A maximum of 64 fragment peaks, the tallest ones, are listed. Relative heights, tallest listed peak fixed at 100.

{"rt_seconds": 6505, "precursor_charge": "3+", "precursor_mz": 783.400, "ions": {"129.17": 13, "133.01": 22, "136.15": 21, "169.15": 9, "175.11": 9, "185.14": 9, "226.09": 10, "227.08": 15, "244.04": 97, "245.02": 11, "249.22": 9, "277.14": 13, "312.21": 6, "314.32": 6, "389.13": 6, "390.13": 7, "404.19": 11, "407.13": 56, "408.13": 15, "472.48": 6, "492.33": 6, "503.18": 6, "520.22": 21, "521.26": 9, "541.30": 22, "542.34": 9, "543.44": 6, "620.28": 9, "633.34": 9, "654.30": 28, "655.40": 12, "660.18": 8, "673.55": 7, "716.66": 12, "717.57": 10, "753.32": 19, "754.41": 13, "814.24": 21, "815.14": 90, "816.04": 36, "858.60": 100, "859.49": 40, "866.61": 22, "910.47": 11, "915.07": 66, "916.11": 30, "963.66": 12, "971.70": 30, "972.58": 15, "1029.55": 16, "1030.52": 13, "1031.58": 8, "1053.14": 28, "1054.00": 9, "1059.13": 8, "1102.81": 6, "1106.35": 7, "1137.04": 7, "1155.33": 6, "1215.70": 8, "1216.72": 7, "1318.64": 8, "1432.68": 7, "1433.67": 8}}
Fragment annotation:
175.11 → y1 +R
404.19 → y3 +QT
541.30 → y4 +H
654.30 → y5 +L
753.32 → y6 +V
866.61 → y7 +L
1029.55 → y8 +Y
1215.70 → y9 +W
1318.64 → y10 +C
1432.68 → y11 +N
716.66 → y11 2+
815.14 → y13 2+ +PV
858.60 → y14 2+ +S
915.07 → y15 2+ +L
971.70 → y16 2+ +L
1053.14 → y17 2+ +Y
244.04 → b2 +DQ
407.13 → b3 +Y
520.22 → b4 +L
633.34 → b5 +L
226.09 → b2-H2O
227.08 → b2-NH3
389.13 → b3-H2O
390.13 → b3-NH3
503.18 → b4-NH3
136.15 → immonium Y
408.13 → b3 13C
521.26 → b4 13C
542.34 → y4 13C
655.40 → y5 13C
1216.72 → y9 13C
1433.67 → y11 13C
Proposed peptide: DQYLLSPVNCWYLVLHQTR
Posterior probability: 99%
Matched intensity: 67%
Cleavages seen: 15 of 18
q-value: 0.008

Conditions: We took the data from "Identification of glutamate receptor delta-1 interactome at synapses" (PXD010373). Sample source (organism): Mus musculus. Conditions of this sample: strain: Swiss; material: brain synaptic membrane fraction; time: postnatal day 15; extract: immunoprecipitation, on-bead tryptic digest. The proteins underwent trypsin digestion. Which instrument and fragmentation? Orbitrap Fusion Lumos and HCD. Fragment tolerance: 0.5 m/z.